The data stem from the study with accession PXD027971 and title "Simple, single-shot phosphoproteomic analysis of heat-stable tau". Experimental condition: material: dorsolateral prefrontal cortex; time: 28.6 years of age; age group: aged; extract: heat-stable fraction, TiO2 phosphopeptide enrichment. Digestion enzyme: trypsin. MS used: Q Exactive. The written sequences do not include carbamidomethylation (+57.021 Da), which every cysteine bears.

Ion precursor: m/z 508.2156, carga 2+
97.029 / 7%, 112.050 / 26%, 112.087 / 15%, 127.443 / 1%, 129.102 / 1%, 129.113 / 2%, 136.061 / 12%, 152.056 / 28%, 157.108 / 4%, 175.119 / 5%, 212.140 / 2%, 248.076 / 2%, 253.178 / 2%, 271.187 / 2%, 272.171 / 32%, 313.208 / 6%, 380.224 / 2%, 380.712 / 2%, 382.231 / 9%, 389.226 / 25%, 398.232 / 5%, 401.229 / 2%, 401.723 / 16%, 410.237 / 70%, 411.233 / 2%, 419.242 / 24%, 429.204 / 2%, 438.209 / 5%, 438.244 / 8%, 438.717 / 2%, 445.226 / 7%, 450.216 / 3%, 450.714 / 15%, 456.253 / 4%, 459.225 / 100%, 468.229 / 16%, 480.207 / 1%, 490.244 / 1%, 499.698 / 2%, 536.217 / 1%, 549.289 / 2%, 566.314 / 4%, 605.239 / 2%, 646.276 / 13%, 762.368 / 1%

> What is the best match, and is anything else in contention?
RRS[+79.9663]PS[+79.9663]PR
Assignment confidence: 99%
Runners-up: none in contention

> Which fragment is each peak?
459.225 -> p-H3PO4++ | 272.171 -> y(2) | 112.087 -> R-NH3 immonium | 646.276 -> b(5)-H3PO4 | 382.231 -> b(3)-H3PO4 | 438.244 -> y(4)-H3PO4 | 313.208 -> b(2) | 175.119 -> y(1) | 157.108 -> y(1)-H2O | 129.113 -> a(1) | 605.239 -> y(5)-H3PO4 | 499.698 -> p-NH3++ | 536.217 -> y(4) | 480.207 -> b(3)

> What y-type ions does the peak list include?
y1, y2 and y4.

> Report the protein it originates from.
Thyroid hormone receptor-associated protein 3 (Thrap3, Q5M7V8, Rattus norvegicus), residues 132 to 138; the same sequence is also encoded elsewhere (other genes: 8).

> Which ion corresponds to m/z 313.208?
Ion: b(2). m/z: 313.208. Corresponds to the first 2 residues (RR), charge 1+.

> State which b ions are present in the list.
b2 and b3.